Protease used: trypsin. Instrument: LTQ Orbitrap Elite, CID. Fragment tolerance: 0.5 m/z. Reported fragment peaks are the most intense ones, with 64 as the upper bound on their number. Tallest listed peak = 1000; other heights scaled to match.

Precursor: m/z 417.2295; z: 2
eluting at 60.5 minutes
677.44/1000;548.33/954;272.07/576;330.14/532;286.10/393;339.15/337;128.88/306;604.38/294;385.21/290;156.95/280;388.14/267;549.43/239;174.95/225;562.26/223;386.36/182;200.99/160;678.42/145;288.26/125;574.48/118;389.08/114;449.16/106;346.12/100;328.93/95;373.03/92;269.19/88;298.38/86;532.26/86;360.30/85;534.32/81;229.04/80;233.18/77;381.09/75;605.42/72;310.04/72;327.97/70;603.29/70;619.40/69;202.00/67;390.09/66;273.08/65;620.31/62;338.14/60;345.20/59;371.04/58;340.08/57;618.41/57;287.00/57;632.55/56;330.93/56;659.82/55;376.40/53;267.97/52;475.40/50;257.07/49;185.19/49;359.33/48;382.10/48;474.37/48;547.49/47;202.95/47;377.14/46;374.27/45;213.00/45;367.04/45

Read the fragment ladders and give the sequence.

Precursor at m/z 417.2295 and 2+, hence neutral mass 832.444 Da.

Start at 19.018 (water plus a proton) and follow the y series from the C-terminus:
y1 174.95: +155.93 = R
y2 272.07: +97.12 = P
y3 385.21: +113.14 = L/I
y4 548.33: +163.12 = Y
y5 677.44: +129.11 = E
Last y -> MH+ (whole peptide): 156.01 = a gap that may be R, or G + V (this step gives no order)

b ions read from the N-terminal end; the starting point is a proton (1.007):
b(n) 156.95: +155.94 = a gap that may be R, or G + V (this step gives no order)
b(n) 286.10: +129.15 = E
b(n) 449.16: +163.06 = Y
b(n) 562.26: +113.10 = L/I
How far from the last b ion to MH+ minus water? 253.18 = a gap that may be P + R (this step gives no order)

So far the sequence reads [155.94 Da]EYLPR, with masses in place of the unread parts. Mass does not tell L from I, so L stands for either.

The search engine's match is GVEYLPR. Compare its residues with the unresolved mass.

The gap of 155.94 is GV, calculated 156.090.
The peptide's calculated mass is 832.444 Da.

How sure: 98%
Fragment ions:
- 174.95: y1
- 272.07: y2
- 385.21: y3
- 548.33: y4
- 677.44: y5
- 339.15: y5++
- 156.95: b2
- 286.10: b3
- 449.16: b4
- 562.26: b5
- 267.97: b3-H2O
- 128.88: a2
- 549.43: y4 iso1
- 678.42: y5 iso1